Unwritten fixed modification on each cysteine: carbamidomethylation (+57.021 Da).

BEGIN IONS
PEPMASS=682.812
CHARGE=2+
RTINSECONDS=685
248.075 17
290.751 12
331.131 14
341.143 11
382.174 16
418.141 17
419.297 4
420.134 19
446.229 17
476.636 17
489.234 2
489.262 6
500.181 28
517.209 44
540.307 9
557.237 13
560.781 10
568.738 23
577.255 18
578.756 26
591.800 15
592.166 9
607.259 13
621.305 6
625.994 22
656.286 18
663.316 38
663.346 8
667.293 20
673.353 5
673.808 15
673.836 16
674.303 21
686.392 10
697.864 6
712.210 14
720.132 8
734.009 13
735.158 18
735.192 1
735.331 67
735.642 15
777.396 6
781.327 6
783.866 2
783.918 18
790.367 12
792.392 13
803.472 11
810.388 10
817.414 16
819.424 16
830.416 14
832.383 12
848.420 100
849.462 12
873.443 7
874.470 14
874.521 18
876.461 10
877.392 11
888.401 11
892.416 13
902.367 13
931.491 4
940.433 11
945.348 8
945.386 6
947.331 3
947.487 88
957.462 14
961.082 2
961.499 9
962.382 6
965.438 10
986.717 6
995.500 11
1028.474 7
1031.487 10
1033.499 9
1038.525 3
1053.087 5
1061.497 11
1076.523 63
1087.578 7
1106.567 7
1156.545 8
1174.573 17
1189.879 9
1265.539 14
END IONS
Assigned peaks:
621.305 y4
735.331 y5 +N
848.420 y6 +I
947.487 y7 +V
1076.523 y8 +E
418.141 b3 +CQE
517.209 b4 +V
962.382 b7 +INW[Dioxidation]
830.416 y6-18
500.181 b4-17
945.386 b7-17
673.808 p-18^2+
674.303 p-17^2+
Call: CQEVINW[Dioxidation]LDR (prob. 90%)
Mods: dioxidation on W7
Formula: C57H89N17O20S
Calculated monoisotopic mass: 1363.6190 Da
Cleavages seen: 6 of 9

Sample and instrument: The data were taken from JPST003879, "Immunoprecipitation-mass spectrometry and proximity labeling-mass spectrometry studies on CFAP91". The sample was prepared from Mus musculus. Experimental condition: method: nanoLC-MS/MS, timsTOF Pro. Protein cleavage by trypsin.